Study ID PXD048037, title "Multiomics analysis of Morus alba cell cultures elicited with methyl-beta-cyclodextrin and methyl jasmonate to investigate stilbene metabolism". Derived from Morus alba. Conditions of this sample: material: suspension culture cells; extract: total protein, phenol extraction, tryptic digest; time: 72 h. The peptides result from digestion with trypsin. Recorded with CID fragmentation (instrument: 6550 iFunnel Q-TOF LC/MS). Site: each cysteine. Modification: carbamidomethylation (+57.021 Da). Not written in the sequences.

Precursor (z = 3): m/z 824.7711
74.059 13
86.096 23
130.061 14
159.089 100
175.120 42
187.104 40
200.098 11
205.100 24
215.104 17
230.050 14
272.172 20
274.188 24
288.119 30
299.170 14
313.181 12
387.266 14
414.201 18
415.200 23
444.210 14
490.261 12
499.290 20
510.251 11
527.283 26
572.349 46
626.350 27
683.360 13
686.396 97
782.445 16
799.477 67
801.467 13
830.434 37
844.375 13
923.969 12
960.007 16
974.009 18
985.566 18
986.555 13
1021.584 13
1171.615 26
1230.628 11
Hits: {"DVAQLVGFLATDAGEWINGQIVR": 0.99}
Calculated mass: 2471.2809 Da | Backbone bonds with an ion: 15 of 22 | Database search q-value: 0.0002 | Protein: fructose-bisphosphate aldolase (L484_022958, W9RFS1) | Protein positions: 224-246 | Order taken from the database: D1-V2, A3-Q4, L9-D12, G14-E15, G19-Q20
Marked peaks:
74.059  immonium T
86.096  immonium L/I
175.120  y(1)
215.104  b(2)
274.188  y(2)
288.119  internal ATD
299.170  internal VAQ
387.266  y(3)
414.201  b(4)
499.290  a(5)
510.251  b(5)-NH3
527.283  b(5)
572.349  y(5)
626.350  b(6)
683.360  b(7)
686.396  y(6)
782.445  y(7)-NH3
799.477  y(7)
830.434  b(8)
923.969  y(17)^2+
985.566  y(8)
1171.615  y(10)
1230.628  b(12)